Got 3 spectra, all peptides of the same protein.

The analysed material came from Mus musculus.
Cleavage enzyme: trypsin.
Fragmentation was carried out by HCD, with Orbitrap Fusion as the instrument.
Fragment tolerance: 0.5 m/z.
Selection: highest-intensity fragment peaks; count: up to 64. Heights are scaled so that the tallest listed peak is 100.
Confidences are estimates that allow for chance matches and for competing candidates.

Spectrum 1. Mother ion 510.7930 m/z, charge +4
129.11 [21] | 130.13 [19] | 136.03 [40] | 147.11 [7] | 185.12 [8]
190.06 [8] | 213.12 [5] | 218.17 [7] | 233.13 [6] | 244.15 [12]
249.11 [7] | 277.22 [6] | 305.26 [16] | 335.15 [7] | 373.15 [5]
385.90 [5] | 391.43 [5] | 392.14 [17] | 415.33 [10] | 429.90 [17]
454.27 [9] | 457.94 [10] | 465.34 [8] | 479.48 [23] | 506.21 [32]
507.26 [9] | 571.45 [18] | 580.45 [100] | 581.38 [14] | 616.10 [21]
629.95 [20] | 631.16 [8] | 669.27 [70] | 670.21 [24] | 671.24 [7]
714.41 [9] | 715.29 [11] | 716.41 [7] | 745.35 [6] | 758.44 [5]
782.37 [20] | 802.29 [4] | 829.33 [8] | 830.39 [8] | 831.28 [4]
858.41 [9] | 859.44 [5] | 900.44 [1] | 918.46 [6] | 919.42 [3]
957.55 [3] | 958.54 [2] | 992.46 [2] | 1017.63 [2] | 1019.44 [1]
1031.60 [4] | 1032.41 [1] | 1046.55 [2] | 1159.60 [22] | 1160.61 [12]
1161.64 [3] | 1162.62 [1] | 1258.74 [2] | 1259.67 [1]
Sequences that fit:
1) KIARLYLVSDVLYNSSAK, almost certain
Peak labels: 580.45 [b(10)++]; 669.27 [y(6)+]; 136.03 [Imm-Y]; 506.21 [y(5)+]; 670.21 [y(6)+ 13C]; 479.48 [b(8)++]; 1159.60 [b(10)+]; 129.11 [y(1)-H2O+]; 629.95 [b(11)++]; 782.37 [y(7)+]; 571.45 [b(10)-H2O++]; 392.14 [y(4)+]; 429.90 [b(7)++]; 305.26 [y(3)+]; 1160.61 [b(10)+ 13C]; 457.94 [b(12)+++]; 858.41 [b(7)+]; 507.26 [y(5)+ 13C]; 147.11 [y(1)+]; 335.15 [y(6)++]; 218.17 [y(2)+]; 745.35 [b(6)+]; 373.15 [b(6)++]; 957.55 [b(8)+]; 958.54 [b(8)+ 13C]; 1258.74 [b(11)+]; 1259.67 [b(11)+ 13C]

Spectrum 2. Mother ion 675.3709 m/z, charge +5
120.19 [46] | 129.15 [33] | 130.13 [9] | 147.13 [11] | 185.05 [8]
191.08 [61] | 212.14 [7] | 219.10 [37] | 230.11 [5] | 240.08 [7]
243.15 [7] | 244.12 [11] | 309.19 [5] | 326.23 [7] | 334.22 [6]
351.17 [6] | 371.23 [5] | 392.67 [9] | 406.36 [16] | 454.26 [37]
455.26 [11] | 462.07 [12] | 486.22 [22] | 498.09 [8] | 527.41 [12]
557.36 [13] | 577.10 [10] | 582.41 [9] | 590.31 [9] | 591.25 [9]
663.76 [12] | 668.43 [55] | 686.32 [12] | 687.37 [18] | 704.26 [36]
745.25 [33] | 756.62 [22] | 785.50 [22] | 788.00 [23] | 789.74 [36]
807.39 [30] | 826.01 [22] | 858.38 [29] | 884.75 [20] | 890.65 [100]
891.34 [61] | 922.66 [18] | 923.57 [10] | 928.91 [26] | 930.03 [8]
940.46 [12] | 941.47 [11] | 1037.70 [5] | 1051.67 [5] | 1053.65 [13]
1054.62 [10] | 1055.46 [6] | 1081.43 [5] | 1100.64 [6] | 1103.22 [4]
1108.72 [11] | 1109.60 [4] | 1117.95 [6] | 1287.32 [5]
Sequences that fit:
1) FADQKNPPNQSSNERPPSLLVIETKKPPLK, almost certain
Peak labels: 890.65 [y(24)+++]; 191.08 [a(2)+]; 120.19 [Imm-F]; 454.26 [y(4)+]; 219.10 [b(2)+]; 704.26 [b(6)+]; 129.15 [y(1)-H2O+]; 745.25 [y(20)+++]; 858.38 [y(23)+++]; 928.91 [y(25)+++]; 788.00 [y(21)+++]; 826.01 [y(22)+++]; 922.66 [y(8)-H2O+ or y(25)-H2O+++]; 687.37 [b(6)-NH3+ or y(18)+++]; 406.36 [y(7)++]; 1053.65 [y(9)+]; 686.32 [b(6)-H2O+]; 940.46 [y(8)+]; 462.07 [b(4)+]; 527.41 [y(9)++]; 455.26 [y(4)+ 13C]; 147.13 [y(1)+]; 577.10 [y(10)++]; 590.31 [b(5)+]; 582.41 [y(5)+]; 243.15 [y(2)-NH3+]; 334.22 [b(3)+]

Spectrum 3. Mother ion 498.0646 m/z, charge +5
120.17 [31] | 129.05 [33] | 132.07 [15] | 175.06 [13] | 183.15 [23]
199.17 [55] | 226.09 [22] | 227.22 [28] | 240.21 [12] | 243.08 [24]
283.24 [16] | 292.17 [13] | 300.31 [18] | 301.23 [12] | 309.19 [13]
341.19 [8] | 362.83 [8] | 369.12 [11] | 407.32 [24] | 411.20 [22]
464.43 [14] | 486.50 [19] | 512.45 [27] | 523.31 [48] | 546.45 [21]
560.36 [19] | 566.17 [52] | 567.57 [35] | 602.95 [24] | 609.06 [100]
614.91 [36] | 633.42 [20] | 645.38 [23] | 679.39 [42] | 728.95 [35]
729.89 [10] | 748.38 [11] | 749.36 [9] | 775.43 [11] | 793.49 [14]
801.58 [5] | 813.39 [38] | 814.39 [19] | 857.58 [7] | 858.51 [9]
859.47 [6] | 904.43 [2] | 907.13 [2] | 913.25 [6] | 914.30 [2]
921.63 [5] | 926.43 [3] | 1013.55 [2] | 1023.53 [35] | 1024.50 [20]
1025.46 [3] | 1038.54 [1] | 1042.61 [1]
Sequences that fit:
1) KPGQSFQEQVEHYRDKLLQR, almost certain
Peak labels: 679.39 [y(10)++]; 614.91 [y(14)+++ or y(9)++]; 728.95 [y(11)++ or b(18)+++]; 120.17 [Imm-F]; 645.38 [b(6)+]; 226.09 [b(2)+]; 411.20 [b(4)+]; 546.45 [y(8)++]; 486.50 [y(11)+++]; 283.24 [b(3)+]; 175.06 [y(1)+]; 857.58 [y(13)++]; 921.63 [y(14)++]

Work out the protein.
U2 snRNP-associated SURP motif-containing protein (U2surp, Q6NV83).

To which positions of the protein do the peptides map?
FADQKNPPNQSSNERPPSLLVIETKKPPLK (164-193), KIARLYLVSDVLYNSSAK (591-608), KPGQSFQEQVEHYRDKLLQR (866-885).

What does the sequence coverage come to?
7% coverage, from 68 of 1029 residues.